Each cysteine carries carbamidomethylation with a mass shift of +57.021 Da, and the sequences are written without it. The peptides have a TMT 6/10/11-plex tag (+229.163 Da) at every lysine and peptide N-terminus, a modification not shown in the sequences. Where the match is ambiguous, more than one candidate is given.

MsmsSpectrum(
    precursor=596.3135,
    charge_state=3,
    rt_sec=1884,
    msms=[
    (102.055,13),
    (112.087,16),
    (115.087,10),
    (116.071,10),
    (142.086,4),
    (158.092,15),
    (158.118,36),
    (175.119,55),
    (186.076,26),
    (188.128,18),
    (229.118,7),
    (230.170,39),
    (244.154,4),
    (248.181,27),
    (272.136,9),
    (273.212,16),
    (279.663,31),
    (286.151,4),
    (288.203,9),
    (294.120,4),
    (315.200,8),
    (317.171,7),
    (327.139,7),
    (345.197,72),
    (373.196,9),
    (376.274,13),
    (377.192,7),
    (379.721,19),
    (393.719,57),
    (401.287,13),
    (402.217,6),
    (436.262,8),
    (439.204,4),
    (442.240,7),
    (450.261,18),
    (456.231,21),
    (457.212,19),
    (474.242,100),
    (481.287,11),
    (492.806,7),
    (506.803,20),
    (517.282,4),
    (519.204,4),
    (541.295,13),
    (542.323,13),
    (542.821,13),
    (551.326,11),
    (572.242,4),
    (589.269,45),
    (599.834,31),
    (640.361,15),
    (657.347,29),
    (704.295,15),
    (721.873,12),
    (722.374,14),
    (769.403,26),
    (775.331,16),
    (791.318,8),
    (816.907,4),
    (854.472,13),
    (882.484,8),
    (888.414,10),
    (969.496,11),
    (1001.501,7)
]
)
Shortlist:
  N[Deamidated]GRVEIIAN[Deamidated]DQGNR (confidence 99%)
Mods: deamidation on N1 and deamidation on N9
Mass error: +0.8 ppm
Backbone bonds with an ion: 10 of 13
Residues the ladder does not order: V4-E5, Q11-N13
Peak assignments: 175.12: y(1), 474.24: y(4), 589.27: y(5), 704.30: y(6), 775.33: y(7), 888.41: y(8), 1001.50: y(9), 721.87: y(13)^2+, 345.20: b(1), 402.22: b(2), 279.66: b(3)^2+, 393.72: b(5)^2+, 450.26: b(6)^2+, 506.80: b(7)^2+, 542.32: b(8)^2+, 599.83: b(9)^2+, 657.35: b(10)^2+, 158.09: y(1)-NH3, 272.14: y(2)-NH3, 456.23: y(4)-H2O, 457.21: y(4)-NH3, 572.24: y(5)-NH3, 541.30: b(3)-NH3, 640.36: b(4)-NH3, 769.40: b(5)-NH3, 882.48: b(6)-NH3, 229.12: int(VE), 442.24: int(GRVE), 102.06: E immonium, 112.09: R-NH3 immonium, 230.17: cleaved tag, 542.82: b(8)^2+ M+1, 722.37: y(13)^2+ M+1

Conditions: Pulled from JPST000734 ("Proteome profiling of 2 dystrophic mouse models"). In terms of species, the sample is from Mus musculus. Experimental condition: strain: C57BL/6 background; material: tibialis anterior muscle; health: mixed: healthy and Duchenne muscular dystrophy models; time: 16 weeks of age; multiplexed genotypes: wild type, mdx, mdx52 (3 mice each); fraction: IEF fraction 07. The digestion used trypsin. Mass spectrometer Q Exactive, fragmentation HCD.